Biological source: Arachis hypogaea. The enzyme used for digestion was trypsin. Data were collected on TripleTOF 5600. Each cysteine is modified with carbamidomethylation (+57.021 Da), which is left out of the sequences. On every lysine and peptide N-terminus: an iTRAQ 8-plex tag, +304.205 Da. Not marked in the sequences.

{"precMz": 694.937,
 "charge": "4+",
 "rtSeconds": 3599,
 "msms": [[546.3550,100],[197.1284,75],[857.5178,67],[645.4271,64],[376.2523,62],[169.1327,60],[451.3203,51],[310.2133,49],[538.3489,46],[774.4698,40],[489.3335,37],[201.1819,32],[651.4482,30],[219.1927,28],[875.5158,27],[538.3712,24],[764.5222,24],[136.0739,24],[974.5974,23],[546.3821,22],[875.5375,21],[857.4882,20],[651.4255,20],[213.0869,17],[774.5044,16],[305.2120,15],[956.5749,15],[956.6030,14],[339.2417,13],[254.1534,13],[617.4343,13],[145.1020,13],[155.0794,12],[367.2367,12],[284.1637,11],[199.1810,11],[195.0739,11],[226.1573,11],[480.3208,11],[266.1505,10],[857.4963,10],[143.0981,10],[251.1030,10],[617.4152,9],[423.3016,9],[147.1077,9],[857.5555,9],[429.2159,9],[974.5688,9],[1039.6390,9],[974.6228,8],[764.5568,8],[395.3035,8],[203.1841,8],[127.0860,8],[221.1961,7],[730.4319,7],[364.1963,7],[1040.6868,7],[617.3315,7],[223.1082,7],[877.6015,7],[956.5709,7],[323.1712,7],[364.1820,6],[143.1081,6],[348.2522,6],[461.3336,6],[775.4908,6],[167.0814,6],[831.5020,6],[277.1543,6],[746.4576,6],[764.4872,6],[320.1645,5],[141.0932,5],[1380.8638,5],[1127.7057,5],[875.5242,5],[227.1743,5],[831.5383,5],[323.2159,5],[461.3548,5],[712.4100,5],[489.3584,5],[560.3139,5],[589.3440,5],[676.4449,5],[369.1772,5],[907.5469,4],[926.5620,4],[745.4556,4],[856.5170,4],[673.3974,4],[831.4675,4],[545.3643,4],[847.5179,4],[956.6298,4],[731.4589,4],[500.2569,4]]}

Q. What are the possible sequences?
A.
1) ALGVETVPVLIGPVSYLLLSK - 99%

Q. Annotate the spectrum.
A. 136.0739 -> Y immonium, 266.1505 -> internal PVS-H2O, 284.1637 -> internal PVS, 305.2120 -> intact tag, 310.2133 -> internal PVL, 348.2522 -> a1, 367.2367 -> internal IGPV, 376.2523 -> b1, 451.3203 -> y1, 461.3336 -> a2, 480.3208 -> internal PVLIG, 489.3335 -> b2, 538.3489 -> y2, 546.3550 -> b3, 560.3139 -> internal PVSYL, 617.4343 -> a4, 645.4271 -> b4, 651.4255 -> y3, 673.3974 -> internal PVSYLL, 764.5222 -> y4, 774.4698 -> b5, 847.5179 -> a6, 857.4963 -> b6-H2O, 875.5158 -> b6, 877.6015 -> y5, 956.5709 -> b7-H2O, 974.5688 -> b7, 1127.7057 -> y7, 1380.8638 -> y10

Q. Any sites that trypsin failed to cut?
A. Count: 0.

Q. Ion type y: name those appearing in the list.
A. y1, y2, y3, y4, y5, y7 and y10.